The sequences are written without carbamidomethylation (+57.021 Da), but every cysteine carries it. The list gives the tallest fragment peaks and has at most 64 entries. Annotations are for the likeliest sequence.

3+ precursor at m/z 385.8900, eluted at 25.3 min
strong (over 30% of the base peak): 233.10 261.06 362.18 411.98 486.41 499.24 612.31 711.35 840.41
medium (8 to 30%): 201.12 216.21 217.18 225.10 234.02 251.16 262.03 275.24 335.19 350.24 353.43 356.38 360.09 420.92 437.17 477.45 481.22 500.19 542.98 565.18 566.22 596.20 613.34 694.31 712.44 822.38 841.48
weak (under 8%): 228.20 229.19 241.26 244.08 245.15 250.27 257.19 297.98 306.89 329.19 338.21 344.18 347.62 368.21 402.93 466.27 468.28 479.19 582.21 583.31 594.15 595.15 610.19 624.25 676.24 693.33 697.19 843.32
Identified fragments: y(2)-H2O 257.19 | y(2) 275.24 | b(6)^2 329.19 | y(3)-H2O 344.18 | y(6)^2 356.38 | y(3) 362.18 | y(7)^2 420.92 | y(4)-H2O 481.22 | y(8)^2 486.41 | y(4) 499.24 | y(4) isotope 500.19 | y(9)^2 542.98 | y(5) 612.31 | y(5) isotope 613.34 | y(6)-H2O 693.33 | y(6)-NH3 694.31 | y(6) 711.35 | y(6) isotope 712.44 | y(7)-H2O 822.38 | y(7) 840.41 | y(7) isotope 841.48
Sequence: ALMEVLHSKK [0.99]
Modified residues: none
Molecular formula: C51H90N14O14S
Monoisotopic mass: 1154.6482 Da
Error: +0.0 ppm
Explained intensity: 49%
Backbone bonds with an ion: 8 of 9
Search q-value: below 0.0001
Source protein: Methionine-binding lipoprotein MetQ (metQ, O32167)
Position in protein: 247-256
Order taken from the database: none

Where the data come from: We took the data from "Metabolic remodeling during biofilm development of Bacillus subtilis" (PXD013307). The analysed material came from Bacillus subtilis subsp. subtilis NCIB 3610 = ATCC 6051 = DSM 10. Sample conditions: strain: NCIB 3610; material: pellicle biofilm cells; time: 32 h. Proteins were cut into peptides with trypsin. Fragmentation | HCD. Fragment masses are of low resolution, good to about 0.5 m/z.